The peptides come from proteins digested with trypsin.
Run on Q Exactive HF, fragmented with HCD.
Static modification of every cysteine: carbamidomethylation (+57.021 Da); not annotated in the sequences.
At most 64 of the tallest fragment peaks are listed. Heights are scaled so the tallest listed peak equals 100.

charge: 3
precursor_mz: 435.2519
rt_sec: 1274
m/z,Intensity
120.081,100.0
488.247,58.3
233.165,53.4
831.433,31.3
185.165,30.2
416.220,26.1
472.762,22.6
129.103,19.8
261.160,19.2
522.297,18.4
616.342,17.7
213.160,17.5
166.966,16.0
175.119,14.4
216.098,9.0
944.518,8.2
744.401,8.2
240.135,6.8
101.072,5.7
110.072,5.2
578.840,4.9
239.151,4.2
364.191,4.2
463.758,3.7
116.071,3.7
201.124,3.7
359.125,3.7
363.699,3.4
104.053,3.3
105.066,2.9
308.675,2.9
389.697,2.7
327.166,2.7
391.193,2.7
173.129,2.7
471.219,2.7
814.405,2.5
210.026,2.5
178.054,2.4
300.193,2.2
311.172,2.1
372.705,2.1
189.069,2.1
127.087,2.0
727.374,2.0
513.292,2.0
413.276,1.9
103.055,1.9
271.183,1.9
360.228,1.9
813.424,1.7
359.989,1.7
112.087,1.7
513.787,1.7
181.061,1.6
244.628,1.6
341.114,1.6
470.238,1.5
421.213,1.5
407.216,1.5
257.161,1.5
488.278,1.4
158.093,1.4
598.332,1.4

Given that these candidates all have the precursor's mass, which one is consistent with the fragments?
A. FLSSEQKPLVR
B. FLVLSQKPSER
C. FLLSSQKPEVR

B, FLVLSQKPSER.

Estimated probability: 0.99
Fragment ions:
m/z 175.119: y1
m/z 391.193: y3
m/z 488.247: y4
m/z 244.628: y4++
m/z 616.342: y5
m/z 308.675: y5++
m/z 744.401: y6
m/z 372.705: y6++
m/z 831.433: y7
m/z 416.220: y7++
m/z 944.518: y8
m/z 472.762: y8++
m/z 522.297: y9++
m/z 578.840: y10++
m/z 261.160: b2
m/z 360.228: b3
m/z 158.093: y1-NH3
m/z 470.238: y4-H2O
m/z 471.219: y4-NH3
m/z 598.332: y5-H2O
m/z 727.374: y6-NH3
m/z 363.699: y6-H2O++
m/z 364.191: y6-NH3++
m/z 813.424: y7-H2O
m/z 814.405: y7-NH3
m/z 407.216: y7-H2O++
m/z 463.758: y8-H2O++
m/z 513.292: y9-H2O++
m/z 513.787: y9-NH3++
m/z 233.165: a2
m/z 173.129: int. LS-CO
m/z 185.165: int. LV-CO
m/z 201.124: int. LS
m/z 213.160: int. LV
m/z 216.098: int. SQ
m/z 257.161: int. QK
m/z 300.193: int. VLS
m/z 413.276: int. LVLS
m/z 101.072: Imm-Q
m/z 112.087: Imm-R-NH3
m/z 120.081: Imm-F